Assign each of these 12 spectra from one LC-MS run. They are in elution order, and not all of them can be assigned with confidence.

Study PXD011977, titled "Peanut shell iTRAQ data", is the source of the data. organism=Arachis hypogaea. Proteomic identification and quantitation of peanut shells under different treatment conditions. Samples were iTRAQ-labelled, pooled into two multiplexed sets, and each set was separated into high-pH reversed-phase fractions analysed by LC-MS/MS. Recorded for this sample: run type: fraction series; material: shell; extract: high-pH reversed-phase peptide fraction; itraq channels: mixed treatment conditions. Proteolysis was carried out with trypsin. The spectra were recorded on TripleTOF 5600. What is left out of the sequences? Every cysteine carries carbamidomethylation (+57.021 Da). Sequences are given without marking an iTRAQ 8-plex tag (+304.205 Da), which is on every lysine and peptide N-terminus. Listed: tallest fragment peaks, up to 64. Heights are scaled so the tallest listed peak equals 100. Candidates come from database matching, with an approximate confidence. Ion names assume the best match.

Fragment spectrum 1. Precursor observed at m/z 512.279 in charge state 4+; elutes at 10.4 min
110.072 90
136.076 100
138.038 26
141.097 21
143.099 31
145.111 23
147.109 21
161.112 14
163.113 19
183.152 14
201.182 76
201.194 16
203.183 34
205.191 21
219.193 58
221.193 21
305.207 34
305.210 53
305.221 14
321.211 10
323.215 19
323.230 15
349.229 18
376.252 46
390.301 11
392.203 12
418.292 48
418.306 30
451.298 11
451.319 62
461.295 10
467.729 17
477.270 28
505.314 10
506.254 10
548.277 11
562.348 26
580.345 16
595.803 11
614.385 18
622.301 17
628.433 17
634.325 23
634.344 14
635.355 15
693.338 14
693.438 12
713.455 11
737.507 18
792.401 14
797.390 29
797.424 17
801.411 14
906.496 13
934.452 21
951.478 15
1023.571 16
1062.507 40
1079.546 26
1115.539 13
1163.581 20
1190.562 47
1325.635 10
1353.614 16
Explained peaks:
| m/z | ion |
|---|---|
| 451.319 | y1+ |
| 693.438 | y3+ |
| 376.252 | b1+ |
| 634.325 | b3+ |
| 797.390 | b4+ |
| 934.452 | b5+ |
| 467.729 | b5++ |
| 1062.507 | b6+ |
| 1190.562 | b7+ |
| 1353.614 | b8+ |
| 562.348 | y2-H2O+ |
| 1325.635 | a8+ |
| 110.072 | imm(H) |
| 136.076 | imm(Y) |
| 305.210 | tag ion |
Best match: AEEYHQQYLEK
Assignment confidence: 0.99
Molecular formula: C78[13C]14H140N22[15N]2O28 | Calculated mass: 2045.0679 Da | Measured neutral mass: 2045.087 Da

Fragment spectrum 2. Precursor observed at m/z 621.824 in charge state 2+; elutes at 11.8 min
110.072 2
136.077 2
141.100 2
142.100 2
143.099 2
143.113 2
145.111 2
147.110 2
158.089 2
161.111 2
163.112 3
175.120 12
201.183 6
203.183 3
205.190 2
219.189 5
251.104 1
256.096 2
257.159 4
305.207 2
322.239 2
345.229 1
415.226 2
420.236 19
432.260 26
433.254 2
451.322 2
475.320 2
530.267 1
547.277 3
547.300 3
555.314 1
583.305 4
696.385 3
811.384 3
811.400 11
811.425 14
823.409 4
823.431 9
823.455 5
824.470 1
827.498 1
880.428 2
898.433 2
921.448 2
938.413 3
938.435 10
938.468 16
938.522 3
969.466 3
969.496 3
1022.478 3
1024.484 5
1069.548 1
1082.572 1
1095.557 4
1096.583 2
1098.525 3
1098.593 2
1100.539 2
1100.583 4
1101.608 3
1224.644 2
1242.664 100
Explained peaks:
| m/z | ion |
|---|---|
| 175.120 | y1+ |
| 345.229 | y3+ |
| 432.260 | y4+ |
| 547.277 | y5+ |
| 823.431 | y7+ |
| 420.236 | b1+ |
| 583.305 | b2+ |
| 696.385 | b3+ |
| 811.425 | b4+ |
| 898.433 | b5+ |
| 969.496 | b6+ |
| 158.089 | y1-NH3+ |
| 257.159 | y2-NH3+ |
| 415.226 | y4-NH3+ |
| 530.267 | y5-NH3+ |
| 880.428 | b5-H2O+ |
| 555.314 | a2+ |
| 1242.664 | prec+ |
| 136.077 | imm(Y) |
Best match: DYIDSAVR
Assignment confidence: 0.99
Molecular formula: C47[13C]7H87N14[15N]O18 | Calculated mass: 1241.6559 Da | Measured neutral mass: 1241.633 Da

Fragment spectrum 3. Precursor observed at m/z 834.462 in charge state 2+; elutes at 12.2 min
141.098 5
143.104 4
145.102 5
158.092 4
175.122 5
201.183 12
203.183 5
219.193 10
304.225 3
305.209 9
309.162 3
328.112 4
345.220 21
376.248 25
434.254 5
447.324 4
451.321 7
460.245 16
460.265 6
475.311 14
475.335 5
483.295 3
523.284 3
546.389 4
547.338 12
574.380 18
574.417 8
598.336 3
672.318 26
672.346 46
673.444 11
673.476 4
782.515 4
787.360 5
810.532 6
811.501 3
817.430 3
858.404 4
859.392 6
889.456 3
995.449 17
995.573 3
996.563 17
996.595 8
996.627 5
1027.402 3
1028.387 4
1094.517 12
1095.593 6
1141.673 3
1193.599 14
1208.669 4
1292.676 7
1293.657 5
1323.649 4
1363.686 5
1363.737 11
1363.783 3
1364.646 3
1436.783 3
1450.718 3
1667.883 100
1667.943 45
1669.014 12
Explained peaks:
| m/z | ion |
|---|---|
| 175.122 | y1+ |
| 345.220 | y3+ |
| 460.245 | y4+ |
| 672.318 | y6+ |
| 787.360 | y7+ |
| 858.404 | y8+ |
| 995.449 | y9+ |
| 1094.517 | y10+ |
| 1193.599 | y11+ |
| 1292.676 | y12+ |
| 376.248 | b1+ |
| 475.311 | b2+ |
| 574.380 | b3+ |
| 673.444 | b4+ |
| 996.563 | b7+ |
| 1208.669 | b9+ |
| 1436.783 | b11+ |
| 158.092 | y1-NH3+ |
| 447.324 | a2+ |
| 546.389 | a3+ |
| 1667.883 | prec+ |
| 328.112 | internal DPD |
| 305.209 | tag ion |
Best match: AVVVHADPDDLGR
Assignment confidence: 0.99
Molecular formula: C65[13C]7H118N21[15N]O23 | Calculated mass: 1666.8945 Da | Measured neutral mass: 1666.909 Da

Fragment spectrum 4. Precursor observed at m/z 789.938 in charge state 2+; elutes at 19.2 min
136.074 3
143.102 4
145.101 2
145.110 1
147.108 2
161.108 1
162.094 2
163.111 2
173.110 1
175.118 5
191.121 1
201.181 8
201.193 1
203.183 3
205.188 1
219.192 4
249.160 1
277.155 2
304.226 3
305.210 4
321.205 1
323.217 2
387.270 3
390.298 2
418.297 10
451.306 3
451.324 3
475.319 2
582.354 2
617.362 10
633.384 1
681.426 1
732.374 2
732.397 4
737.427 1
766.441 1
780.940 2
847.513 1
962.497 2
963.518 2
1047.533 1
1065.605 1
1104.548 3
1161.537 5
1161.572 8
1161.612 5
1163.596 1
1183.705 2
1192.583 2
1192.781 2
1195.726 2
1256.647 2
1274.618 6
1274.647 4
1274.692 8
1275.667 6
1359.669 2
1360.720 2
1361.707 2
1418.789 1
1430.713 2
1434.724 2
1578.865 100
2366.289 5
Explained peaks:
| m/z | ion |
|---|---|
| 175.118 | y1+ |
| 387.270 | y3+ |
| 617.362 | y5+ |
| 732.397 | y6+ |
| 1047.533 | y9+ |
| 1104.548 | y10+ |
| 1161.572 | y11+ |
| 418.297 | b1+ |
| 475.319 | b2+ |
| 633.384 | b4+ |
| 962.497 | b7+ |
| 1192.583 | b9+ |
| 390.298 | a1+ |
| 780.940 | prec-H2O++ |
| 1578.865 | prec+ |
| 305.210 | tag ion |
Best match: LGGTVDDTELVR
Assignment confidence: 0.99
Molecular formula: C60[13C]7H115N18[15N]O24 | Calculated mass: 1577.8568 Da | Measured neutral mass: 1577.861 Da

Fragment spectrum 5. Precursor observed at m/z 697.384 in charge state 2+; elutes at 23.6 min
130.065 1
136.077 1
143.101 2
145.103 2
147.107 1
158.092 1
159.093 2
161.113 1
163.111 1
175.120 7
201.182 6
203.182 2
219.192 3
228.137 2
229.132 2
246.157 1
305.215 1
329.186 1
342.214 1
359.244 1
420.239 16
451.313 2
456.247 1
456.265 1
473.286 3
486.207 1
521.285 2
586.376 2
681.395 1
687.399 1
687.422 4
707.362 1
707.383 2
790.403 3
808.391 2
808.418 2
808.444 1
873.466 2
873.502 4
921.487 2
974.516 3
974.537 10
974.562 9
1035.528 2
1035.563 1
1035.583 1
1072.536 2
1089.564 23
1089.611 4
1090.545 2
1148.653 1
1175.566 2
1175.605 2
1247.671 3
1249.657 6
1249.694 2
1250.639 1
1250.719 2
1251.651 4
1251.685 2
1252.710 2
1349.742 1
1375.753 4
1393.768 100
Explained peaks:
| m/z | ion |
|---|---|
| 175.120 | y1+ |
| 246.157 | y2+ |
| 359.244 | y3+ |
| 473.286 | y4+ |
| 586.376 | y5+ |
| 687.422 | y6+ |
| 873.502 | y7+ |
| 974.537 | y8+ |
| 420.239 | b1+ |
| 521.285 | b2+ |
| 707.362 | b3+ |
| 808.418 | b4+ |
| 921.487 | b5+ |
| 1035.528 | b6+ |
| 158.092 | y1-NH3+ |
| 229.132 | y2-NH3+ |
| 342.214 | y3-NH3+ |
| 456.265 | y4-NH3+ |
| 790.403 | b4-H2O+ |
| 329.186 | internal TIN |
| 159.093 | imm(W) |
| 305.215 | tag ion |
Best match: DTWTINLAR
Assignment confidence: 0.99
Molecular formula: C55[13C]7H100N17[15N]O18 | Calculated mass: 1392.7668 Da | Measured neutral mass: 1392.753 Da

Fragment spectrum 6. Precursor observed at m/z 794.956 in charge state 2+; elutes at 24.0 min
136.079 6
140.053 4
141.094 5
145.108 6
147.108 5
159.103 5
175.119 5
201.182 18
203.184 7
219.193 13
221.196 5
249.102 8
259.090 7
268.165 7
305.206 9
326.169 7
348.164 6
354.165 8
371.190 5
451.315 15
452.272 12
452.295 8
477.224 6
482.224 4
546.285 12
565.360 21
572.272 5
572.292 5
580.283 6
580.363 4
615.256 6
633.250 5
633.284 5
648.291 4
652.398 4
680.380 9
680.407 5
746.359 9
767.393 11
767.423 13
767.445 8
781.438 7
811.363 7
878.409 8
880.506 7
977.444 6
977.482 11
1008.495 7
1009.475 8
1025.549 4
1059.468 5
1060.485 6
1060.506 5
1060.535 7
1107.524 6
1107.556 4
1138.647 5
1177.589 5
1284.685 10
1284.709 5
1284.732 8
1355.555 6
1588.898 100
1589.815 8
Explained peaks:
| m/z | ion |
|---|---|
| 451.315 | y1+ |
| 580.363 | y2+ |
| 565.360 | b2+ |
| 652.398 | b3+ |
| 781.438 | b4+ |
| 880.506 | b5+ |
| 1588.898 | prec+ |
Best match: FISEVEEK
Assignment confidence: 0.90
Molecular formula: C58[13C]14H117N15[15N]2O22 | Calculated mass: 1587.8969 Da | Measured neutral mass: 1587.897 Da

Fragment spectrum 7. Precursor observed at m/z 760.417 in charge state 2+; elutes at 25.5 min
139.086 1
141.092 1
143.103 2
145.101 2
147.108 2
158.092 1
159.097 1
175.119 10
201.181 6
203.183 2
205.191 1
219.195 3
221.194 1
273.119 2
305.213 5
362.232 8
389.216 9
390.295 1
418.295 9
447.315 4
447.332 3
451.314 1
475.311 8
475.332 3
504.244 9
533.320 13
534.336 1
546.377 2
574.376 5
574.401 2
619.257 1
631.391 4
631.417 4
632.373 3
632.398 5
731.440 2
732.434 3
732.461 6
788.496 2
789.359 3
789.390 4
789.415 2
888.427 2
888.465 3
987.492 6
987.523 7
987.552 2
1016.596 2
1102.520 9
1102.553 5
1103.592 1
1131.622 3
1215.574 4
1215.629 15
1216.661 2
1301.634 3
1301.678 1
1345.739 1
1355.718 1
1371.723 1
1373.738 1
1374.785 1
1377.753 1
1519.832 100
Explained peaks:
| m/z | ion |
|---|---|
| 175.119 | y1+ |
| 389.216 | y3+ |
| 504.244 | y4+ |
| 619.257 | y5+ |
| 789.359 | y7+ |
| 888.427 | y8+ |
| 987.523 | y9+ |
| 1102.553 | y10+ |
| 418.295 | b1+ |
| 533.320 | b2+ |
| 632.398 | b3+ |
| 788.496 | b5+ |
| 1016.596 | b7+ |
| 1131.622 | b8+ |
| 1345.739 | b10+ |
| 158.092 | y1-NH3+ |
| 273.119 | y2-NH3+ |
| 390.295 | a1+ |
| 1519.832 | prec+ |
| 305.213 | tag ion |
Best match: IDVVGIDDVDR
Assignment confidence: 0.99
Molecular formula: C58[13C]7H110N17[15N]O23 | Calculated mass: 1518.8196 Da | Measured neutral mass: 1518.819 Da

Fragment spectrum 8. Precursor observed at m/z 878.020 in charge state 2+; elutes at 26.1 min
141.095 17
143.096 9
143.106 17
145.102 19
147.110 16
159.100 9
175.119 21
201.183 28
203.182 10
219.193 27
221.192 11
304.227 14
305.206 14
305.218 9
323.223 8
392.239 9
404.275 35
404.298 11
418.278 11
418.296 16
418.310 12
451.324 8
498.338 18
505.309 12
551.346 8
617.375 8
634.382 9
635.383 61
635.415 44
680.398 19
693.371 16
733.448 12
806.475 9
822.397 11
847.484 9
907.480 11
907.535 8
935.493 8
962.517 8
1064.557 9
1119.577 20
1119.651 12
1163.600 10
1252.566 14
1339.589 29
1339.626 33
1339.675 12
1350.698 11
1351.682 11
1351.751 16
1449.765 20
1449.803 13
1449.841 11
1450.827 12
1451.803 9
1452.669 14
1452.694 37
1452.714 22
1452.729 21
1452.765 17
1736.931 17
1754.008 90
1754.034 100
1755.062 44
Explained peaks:
| m/z | ion |
|---|---|
| 451.324 | y1+ |
| 392.239 | b1+ |
| 634.382 | b3+ |
| 733.448 | b4+ |
Best match: SLEVIWQGSK
Assignment confidence: 0.55
Measured neutral mass: 1754.025 Da

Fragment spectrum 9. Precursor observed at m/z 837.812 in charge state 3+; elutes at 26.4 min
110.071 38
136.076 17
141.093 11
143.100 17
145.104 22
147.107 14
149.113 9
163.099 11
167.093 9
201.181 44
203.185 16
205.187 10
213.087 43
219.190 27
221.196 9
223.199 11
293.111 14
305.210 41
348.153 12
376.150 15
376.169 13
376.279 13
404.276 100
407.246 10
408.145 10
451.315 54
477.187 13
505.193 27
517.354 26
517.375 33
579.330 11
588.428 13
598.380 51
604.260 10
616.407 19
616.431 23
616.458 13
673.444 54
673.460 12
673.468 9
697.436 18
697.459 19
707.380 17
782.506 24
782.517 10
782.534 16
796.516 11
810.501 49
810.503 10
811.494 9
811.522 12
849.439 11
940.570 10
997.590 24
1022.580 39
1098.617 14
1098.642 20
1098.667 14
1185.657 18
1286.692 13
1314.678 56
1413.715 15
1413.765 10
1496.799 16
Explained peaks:
| m/z | ion |
|---|---|
| 451.315 | y1+ |
| 598.380 | y2+ |
| 697.459 | y3+ |
| 796.516 | y4+ |
| 940.570 | y6+ |
| 997.590 | y7+ |
| 1098.642 | y8+ |
| 404.276 | b1+ |
| 517.375 | b2+ |
| 616.431 | b3+ |
| 673.460 | b4+ |
| 810.503 | b5+ |
| 1022.580 | b7+ |
| 1185.657 | b8+ |
| 1314.678 | b9+ |
| 1413.765 | b10+ |
| 707.380 | b10++ |
| 1496.799 | b11-H2O+ |
| 849.439 | b14-H2O++ |
| 376.279 | a1+ |
| 588.428 | a3+ |
| 782.517 | a5+ |
| 1286.692 | a9+ |
| 213.087 | internal PD |
| 293.111 | internal YE |
| 376.150 | internal PDY |
| 604.260 | internal PDYEV |
| 110.071 | imm(H) |
| 136.076 | imm(Y) |
| 305.210 | tag ion |
Best match: VLVGHPDYEVTGGSVVFK
Assignment confidence: 0.99
Molecular formula: C102[13C]14H183N27[15N]2O32 | Calculated mass: 2510.3994 Da | Measured neutral mass: 2510.414 Da

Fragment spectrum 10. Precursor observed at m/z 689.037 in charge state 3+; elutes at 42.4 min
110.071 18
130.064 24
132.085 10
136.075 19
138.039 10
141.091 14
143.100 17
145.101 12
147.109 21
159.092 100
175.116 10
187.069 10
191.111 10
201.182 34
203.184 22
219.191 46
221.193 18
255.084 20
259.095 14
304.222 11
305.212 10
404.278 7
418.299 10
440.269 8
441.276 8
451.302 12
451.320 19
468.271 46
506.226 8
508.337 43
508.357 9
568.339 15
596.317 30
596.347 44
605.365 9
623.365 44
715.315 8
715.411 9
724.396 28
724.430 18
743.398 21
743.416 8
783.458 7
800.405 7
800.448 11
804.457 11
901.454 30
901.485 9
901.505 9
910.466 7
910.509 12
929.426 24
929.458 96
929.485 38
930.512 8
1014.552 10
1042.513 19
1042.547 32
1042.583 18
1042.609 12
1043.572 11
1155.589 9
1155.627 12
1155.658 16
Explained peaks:
| m/z | ion |
|---|---|
| 451.320 | y1+ |
| 508.337 | y2+ |
| 623.365 | y3+ |
| 468.271 | b1+ |
| 743.398 | b3+ |
| 929.458 | b5+ |
| 1042.547 | b6+ |
| 1155.627 | b7+ |
| 568.339 | a2+ |
| 715.411 | a3+ |
| 1014.552 | a6+ |
| 136.075 | imm(Y) |
| 159.092 | imm(W) |
| 305.212 | tag ion |
Best match: YQFGELLWTDGK
Assignment confidence: 0.50
Other contenders: YQFGELIWTDGK 0.50
I/L variants: identical fragment masses.
Measured neutral mass: 2064.089 Da

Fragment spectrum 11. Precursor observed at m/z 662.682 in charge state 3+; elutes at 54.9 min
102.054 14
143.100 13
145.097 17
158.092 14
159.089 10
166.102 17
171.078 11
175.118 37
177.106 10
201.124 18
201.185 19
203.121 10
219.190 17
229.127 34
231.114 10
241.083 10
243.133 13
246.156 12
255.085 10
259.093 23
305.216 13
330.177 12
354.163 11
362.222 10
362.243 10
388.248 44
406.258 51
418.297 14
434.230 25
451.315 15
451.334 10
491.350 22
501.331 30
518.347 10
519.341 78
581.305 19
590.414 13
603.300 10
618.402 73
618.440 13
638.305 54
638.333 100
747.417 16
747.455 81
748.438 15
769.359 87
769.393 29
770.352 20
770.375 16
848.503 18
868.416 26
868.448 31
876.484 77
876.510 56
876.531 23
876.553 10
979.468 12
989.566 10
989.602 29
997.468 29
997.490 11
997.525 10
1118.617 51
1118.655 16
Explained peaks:
| m/z | ion |
|---|---|
| 175.118 | y1+ |
| 246.156 | y2+ |
| 434.230 | y4+ |
| 581.305 | y5+ |
| 638.333 | y6+ |
| 769.359 | y7+ |
| 868.448 | y8+ |
| 997.468 | y9+ |
| 406.258 | b1+ |
| 519.341 | b2+ |
| 618.402 | b3+ |
| 747.455 | b4+ |
| 876.510 | b5+ |
| 989.566 | b6+ |
| 1118.617 | b7+ |
| 158.092 | y1-NH3+ |
| 229.127 | y2-NH3+ |
| 330.177 | y3-NH3+ |
| 979.468 | y9-H2O+ |
| 501.331 | b2-H2O+ |
| 491.350 | a2+ |
| 590.414 | a3+ |
| 848.503 | a5+ |
| 203.121 | internal VM-CO |
| 231.114 | internal VM |
| 243.133 | internal EL |
| 259.093 | internal EE |
| 102.054 | imm(E) |
Best match: TIVEELEVMGFSTAR
Assignment confidence: 0.99
Molecular formula: C80[13C]7H144N21[15N]O28S | Calculated mass: 1985.0446 Da | Measured neutral mass: 1985.024 Da

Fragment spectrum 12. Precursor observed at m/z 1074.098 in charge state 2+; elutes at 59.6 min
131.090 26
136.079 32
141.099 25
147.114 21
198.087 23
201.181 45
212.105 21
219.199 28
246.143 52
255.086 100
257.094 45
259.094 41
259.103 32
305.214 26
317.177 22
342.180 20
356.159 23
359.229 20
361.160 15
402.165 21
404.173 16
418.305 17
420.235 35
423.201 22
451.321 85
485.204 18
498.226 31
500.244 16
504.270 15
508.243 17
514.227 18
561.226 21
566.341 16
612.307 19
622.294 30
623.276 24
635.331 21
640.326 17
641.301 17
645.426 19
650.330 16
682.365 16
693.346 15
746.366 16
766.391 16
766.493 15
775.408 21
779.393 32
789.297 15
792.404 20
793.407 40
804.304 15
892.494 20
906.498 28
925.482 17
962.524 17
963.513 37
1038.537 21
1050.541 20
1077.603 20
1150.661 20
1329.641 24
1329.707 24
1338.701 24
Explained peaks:
| m/z | ion |
|---|---|
| 451.321 | y1+ |
| 566.341 | y2+ |
| 418.305 | b1+ |
| 779.393 | b4+ |
| 1050.541 | b7+ |
| 1150.661 | y8-H2O+ |
| 305.214 | tag ion |
Best match: IMDDISAIFEAADK
Assignment confidence: 0.90
Molecular formula: C81[13C]14H155N21[15N]2O30S | Calculated mass: 2146.1441 Da | Measured neutral mass: 2146.181 Da